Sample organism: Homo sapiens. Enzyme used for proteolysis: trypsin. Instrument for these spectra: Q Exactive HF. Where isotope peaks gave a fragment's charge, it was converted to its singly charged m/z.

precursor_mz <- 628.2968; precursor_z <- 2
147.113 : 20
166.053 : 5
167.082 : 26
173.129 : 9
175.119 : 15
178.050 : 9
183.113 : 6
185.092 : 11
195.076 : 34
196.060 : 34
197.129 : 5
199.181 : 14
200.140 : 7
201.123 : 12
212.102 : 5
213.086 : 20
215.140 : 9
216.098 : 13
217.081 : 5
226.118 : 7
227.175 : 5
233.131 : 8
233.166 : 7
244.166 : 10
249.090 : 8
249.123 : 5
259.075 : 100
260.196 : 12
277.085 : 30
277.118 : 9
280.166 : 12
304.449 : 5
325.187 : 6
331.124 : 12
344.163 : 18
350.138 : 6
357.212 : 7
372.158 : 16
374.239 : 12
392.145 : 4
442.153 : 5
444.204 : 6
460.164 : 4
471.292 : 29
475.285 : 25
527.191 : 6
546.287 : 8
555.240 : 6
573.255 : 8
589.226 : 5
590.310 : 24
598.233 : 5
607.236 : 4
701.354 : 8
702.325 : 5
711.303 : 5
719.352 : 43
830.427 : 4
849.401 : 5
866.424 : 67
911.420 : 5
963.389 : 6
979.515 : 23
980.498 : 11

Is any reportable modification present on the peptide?
Yes, it has oxidation on M2.

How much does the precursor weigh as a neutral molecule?
Subtract 1.00728 from the m/z and multiply the result by 2: 1254.579 Da.

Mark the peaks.
y1 = 147.113, y2 = 260.196, y3 = 374.239, y4 = 475.285, y5 = 590.310, y6 = 719.352, y7 = 866.424, y8 = 979.515, b2 = 277.085, y3-NH3 = 357.212, y6-H2O = 701.354, y6-NH3 = 702.325, y7-NH3 = 849.401, b2-CH4SO = 213.086, b2-H2O = 259.075, b3-H2O = 372.158, a2 = 249.090, internal TN = 216.098, internal DT = 217.081, internal FE-CO = 249.123, internal FE = 277.118, internal DTN = 331.124, internal FED = 392.145, internal EDTN = 460.164

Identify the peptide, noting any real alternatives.
EM[Oxidation]IFEDTNLK
Probability: 0.99

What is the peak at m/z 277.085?
Ion: b2. m/z: 277.085. Corresponds to the first 2 residues (EM), charge 1+.